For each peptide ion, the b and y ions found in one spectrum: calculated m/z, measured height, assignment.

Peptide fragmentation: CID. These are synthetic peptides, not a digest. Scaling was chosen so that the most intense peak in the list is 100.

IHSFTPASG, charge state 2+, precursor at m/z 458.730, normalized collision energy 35
163.071 12 y2
251.150 2 b2
331.161 27 y4
342.179 2 b6^2
377.698 5 b7^2
402.188 2 y8^2
421.214 100 b8^2
432.209 4 y5
485.251 2 b4
586.298 29 b5
754.388 35 b7

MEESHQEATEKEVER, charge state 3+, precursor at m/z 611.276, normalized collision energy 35
175.119 1 y1
261.090 13 b2
304.162 2 y2
330.687 4 y5^2
390.133 4 b3
395.209 2 y6^2
403.230 8 y3
436.166 2 b7^2
445.733 5 y7^2
477.165 2 b4
481.251 23 y8^2
522.209 2 b9^2
532.273 19 y4
545.772 5 y9^2
586.730 3 b10^2
650.777 2 b11^2
660.367 13 y5
678.331 16 y11^2
715.299 4 b12^2
721.847 51 y12^2
742.282 3 b6
764.833 6 b13^2
786.368 100 y13^2
789.410 6 y6
829.354 7 b14^2
850.890 52 y14^2
871.325 10 b7
890.458 6 y7
942.362 4 b8
961.495 5 y8
1043.410 2 b9
1090.537 3 y9
1172.452 4 b10
1218.596 2 y10

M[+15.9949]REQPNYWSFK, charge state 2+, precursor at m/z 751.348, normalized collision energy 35
294.181 36 y2
304.144 2 b2
365.682 2 y5^2
381.213 60 y3
386.674 5 b6^2
422.703 5 y6^2
433.186 14 b3
468.206 21 b7^2
561.245 100 b4
567.293 76 y4
604.761 19 b9^2
658.298 10 b5
677.831 19 y10^2
730.356 33 y5
772.341 29 b6
844.399 10 y6
935.404 83 b7
941.452 86 y7
1069.510 14 y8
1121.483 98 b8
1198.553 19 y9
1208.515 55 b9
1354.654 7 y10
1355.584 55 b10

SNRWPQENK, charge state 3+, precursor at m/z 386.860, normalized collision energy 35
147.113 3 y1
179.595 1 b3^2
202.082 11 b2
261.156 13 y2
272.635 44 b4^2
308.158 41 y5^2
321.161 22 b5^2
358.183 8 b3
390.198 3 y3
401.198 6 y6^2
449.712 14 b7^2
479.249 100 y7^2
506.733 7 b8^2
518.257 22 y4
536.270 23 y8^2
544.263 25 b4
615.310 43 y5
769.374 1 b6

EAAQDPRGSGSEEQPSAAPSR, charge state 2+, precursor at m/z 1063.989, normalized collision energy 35
806.887 100 y16^2
813.421 2 y8
942.464 1 y9
999.467 2 y20^2
1359.614 2 y14

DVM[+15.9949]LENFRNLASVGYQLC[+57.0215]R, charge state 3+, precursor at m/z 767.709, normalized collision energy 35
335.150 11 y2
362.138 1 b3
448.234 18 y3
491.742 4 y8^2
568.264 5 b9^2
576.292 14 y4
604.265 3 b5
624.806 25 b10^2
660.324 40 b11^2
703.840 27 b12^2
718.308 3 b6
739.356 44 y5
753.375 15 b13^2
781.885 18 b14^2
796.377 100 y6
849.431 5 y14^2
863.417 12 b15^2
865.376 2 b7
895.445 9 y7
913.952 4 y15^2
927.446 15 b16^2
970.494 4 y16^2
982.477 22 y8
983.988 28 b17^2
1044.012 6 y17^2
1053.515 6 y9
1064.004 15 b18^2
1248.604 3 b10
1319.641 5 b11
1505.742 3 b13

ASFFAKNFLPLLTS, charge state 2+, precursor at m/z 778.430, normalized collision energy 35
320.182 2 y3
513.774 2 b9^2
524.250 2 b5
530.318 65 y5
562.300 8 b10^2
618.842 14 b11^2
625.861 2 y11^2
643.403 11 y6
652.345 4 b6
675.384 41 b12^2
699.395 2 y12^2
725.908 44 b13^2
742.911 1 y13^2
904.514 2 y8
913.457 12 b8
1026.541 100 b9
1032.609 2 y9
1103.646 2 y10
1123.594 1 b10
1236.678 7 b11
1349.762 5 b12

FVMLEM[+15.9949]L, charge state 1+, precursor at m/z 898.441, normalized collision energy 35
279.137 10 y2
378.185 11 b3
408.180 25 y3
491.269 12 b4
521.264 54 y4
620.311 66 b5
652.304 70 y5
751.373 3 y6
767.347 100 b6